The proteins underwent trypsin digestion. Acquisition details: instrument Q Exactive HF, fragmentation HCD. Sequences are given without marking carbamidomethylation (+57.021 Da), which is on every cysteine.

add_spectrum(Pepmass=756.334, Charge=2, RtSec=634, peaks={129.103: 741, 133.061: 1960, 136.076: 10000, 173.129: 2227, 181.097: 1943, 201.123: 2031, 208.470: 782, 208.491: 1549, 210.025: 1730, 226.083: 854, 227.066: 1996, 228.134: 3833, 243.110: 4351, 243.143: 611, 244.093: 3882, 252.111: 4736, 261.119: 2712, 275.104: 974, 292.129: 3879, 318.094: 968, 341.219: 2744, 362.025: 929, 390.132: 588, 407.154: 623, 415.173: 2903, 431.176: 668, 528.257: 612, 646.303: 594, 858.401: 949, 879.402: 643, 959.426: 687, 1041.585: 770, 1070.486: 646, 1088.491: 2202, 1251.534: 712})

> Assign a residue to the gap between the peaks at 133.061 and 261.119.
Between the peaks lies a gap of 128.058, matching glutamine (Q), for which the residue mass is 128.059.

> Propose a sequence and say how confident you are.
LSDDANKNTEYQN (99%)

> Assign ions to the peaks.
y1 133.061, immonium Y 136.076, a2 173.129, b2 201.123, y2-H2O 243.110, internal-NK 243.143, y2-NH3 244.093, y2 261.119, internal-YQ 292.129, internal-SDD 318.094, y3-NH3 407.154, b4 431.176, b8 858.401, b9 959.426, b10-H2O 1070.486, b10 1088.491, b11 1251.534

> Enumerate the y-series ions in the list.
y1 and y2.

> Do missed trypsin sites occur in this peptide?
1, on the C-terminal side of K7.

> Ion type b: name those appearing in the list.
b2, b4, b8, b9, b10 and b11.

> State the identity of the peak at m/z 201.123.
m/z 201.123, ion b2, the first 2 residues (LS), charge 1+.